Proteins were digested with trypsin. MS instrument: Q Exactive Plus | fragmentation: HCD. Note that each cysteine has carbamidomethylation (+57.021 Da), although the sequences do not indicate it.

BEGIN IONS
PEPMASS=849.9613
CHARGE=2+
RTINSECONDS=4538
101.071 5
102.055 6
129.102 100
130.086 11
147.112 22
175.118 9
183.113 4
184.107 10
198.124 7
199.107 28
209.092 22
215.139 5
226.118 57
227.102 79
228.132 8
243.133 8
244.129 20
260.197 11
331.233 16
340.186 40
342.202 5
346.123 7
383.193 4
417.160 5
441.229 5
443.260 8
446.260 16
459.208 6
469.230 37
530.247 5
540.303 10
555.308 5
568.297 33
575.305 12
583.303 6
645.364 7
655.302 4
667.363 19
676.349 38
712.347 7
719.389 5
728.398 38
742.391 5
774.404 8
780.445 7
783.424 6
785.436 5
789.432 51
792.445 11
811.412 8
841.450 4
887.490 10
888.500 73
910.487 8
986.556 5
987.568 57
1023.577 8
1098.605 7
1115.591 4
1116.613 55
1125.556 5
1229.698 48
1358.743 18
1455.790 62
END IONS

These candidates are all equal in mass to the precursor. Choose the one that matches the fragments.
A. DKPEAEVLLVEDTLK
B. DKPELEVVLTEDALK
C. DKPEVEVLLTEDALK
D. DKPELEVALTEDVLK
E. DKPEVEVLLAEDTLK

B = DKPELEVVLTEDALK. A count of matched b and y ions gives 8 for A, 21 for B, 15 for C, 14 for D and 12 for E.

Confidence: 0.99
Peak labels:
ion	m/z
E immonium	102.055
y1-H2O	129.102
y1-NH3	130.086
y1	147.112
internal LT	215.139
b2-H2O	226.118
b2-NH3	227.102
internal EL	243.133
b2	244.129
y2	260.197
y3	331.233
internal PEL	340.186
internal LEV	342.202
internal TED	346.123
internal TEDA	417.160
y4	446.260
internal LTED	459.208
internal PELE	469.230
a5	555.308
internal PELEV	568.297
y5	575.305
b5	583.303
internal PELEVV	667.363
y6	676.349
b6	712.347
y13-H2O++	719.389
y13++	728.398
a7	783.424
y7	789.432
y14++	792.445
b7	811.412
precursor-NH3++	841.450
y8	888.500
b8	910.487
y9	987.568
b9	1023.577
y10-H2O	1098.605
y10	1116.613
y11	1229.698
y12	1358.743
y13	1455.790
Likely co-fragmented peptide: LNEELKVDEETQEVLENLKDR, charge 3, m/z 848.43; its peaks: y1 175.118, b2 228.132, y5 645.364, y6 774.404, y7 887.490, y8 986.556